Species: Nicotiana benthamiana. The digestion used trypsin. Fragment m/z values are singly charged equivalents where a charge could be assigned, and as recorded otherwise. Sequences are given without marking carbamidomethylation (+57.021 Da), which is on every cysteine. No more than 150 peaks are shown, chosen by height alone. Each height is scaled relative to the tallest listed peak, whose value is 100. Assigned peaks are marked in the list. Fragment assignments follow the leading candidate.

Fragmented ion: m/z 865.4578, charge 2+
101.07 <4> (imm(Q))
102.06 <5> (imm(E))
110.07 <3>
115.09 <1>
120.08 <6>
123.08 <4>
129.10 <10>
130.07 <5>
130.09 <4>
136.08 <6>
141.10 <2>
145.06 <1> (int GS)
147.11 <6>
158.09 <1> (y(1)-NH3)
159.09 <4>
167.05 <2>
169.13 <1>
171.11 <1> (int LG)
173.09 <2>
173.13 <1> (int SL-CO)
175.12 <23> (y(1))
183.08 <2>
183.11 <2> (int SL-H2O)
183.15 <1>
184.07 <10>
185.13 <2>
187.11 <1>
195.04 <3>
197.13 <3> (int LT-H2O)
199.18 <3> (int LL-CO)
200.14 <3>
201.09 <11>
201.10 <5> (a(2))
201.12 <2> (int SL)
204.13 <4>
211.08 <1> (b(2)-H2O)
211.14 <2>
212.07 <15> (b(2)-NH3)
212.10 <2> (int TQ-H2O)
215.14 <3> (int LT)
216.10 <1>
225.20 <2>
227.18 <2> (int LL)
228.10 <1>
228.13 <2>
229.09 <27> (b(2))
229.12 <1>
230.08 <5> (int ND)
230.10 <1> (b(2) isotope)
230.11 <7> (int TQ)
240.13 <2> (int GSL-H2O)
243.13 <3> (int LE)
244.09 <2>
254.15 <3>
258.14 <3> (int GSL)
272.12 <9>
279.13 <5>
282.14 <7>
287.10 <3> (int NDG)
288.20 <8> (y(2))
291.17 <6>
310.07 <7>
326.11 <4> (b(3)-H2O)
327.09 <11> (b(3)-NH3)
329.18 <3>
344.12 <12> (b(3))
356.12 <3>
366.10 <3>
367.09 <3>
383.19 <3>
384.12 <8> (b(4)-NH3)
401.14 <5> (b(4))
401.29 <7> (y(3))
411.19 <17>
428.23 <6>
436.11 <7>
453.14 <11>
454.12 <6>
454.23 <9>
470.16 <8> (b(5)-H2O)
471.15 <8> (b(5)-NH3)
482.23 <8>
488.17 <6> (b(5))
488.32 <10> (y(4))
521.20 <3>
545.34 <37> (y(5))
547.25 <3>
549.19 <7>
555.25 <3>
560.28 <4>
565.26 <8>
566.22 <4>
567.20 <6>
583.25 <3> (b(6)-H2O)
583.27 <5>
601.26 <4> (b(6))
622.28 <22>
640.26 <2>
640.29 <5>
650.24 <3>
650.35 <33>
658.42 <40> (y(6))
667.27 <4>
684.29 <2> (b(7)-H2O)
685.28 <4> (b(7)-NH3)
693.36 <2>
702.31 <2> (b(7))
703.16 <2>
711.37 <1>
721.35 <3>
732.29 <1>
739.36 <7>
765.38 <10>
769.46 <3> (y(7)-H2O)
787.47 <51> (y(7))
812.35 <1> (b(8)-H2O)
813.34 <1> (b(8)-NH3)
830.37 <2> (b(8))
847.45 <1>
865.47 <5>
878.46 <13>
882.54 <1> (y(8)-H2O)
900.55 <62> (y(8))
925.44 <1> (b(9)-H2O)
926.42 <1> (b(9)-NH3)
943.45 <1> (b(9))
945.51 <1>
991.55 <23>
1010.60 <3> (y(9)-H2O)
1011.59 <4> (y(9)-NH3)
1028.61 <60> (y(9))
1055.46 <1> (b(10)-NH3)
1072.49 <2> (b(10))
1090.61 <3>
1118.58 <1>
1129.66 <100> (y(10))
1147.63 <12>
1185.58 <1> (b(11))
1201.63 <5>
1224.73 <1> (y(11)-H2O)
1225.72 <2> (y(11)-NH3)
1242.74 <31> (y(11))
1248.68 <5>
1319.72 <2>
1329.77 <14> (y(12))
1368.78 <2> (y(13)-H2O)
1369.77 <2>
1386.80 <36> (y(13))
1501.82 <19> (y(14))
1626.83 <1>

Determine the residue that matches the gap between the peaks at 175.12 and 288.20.
Gap of 113.08 observed, consistent with residue mass 113.08 for leucine or isoleucine (L/I).

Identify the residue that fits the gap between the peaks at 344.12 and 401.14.
The spacing comes out at 57.02. That corresponds to glycine (G), residue mass 57.02.

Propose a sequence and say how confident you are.
#1 NNDGSLTQLELGSLLR (very high, 99%)

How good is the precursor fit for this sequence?
The m/z calculates to 865.4576, so the error is +0.2 ppm.

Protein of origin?
Probable calcium-binding protein CML18 (LOC104217547, A0A1U7VDK0, Nicotiana sylvestris), residues 27 to 42; it is shared, with other genes numbering 1.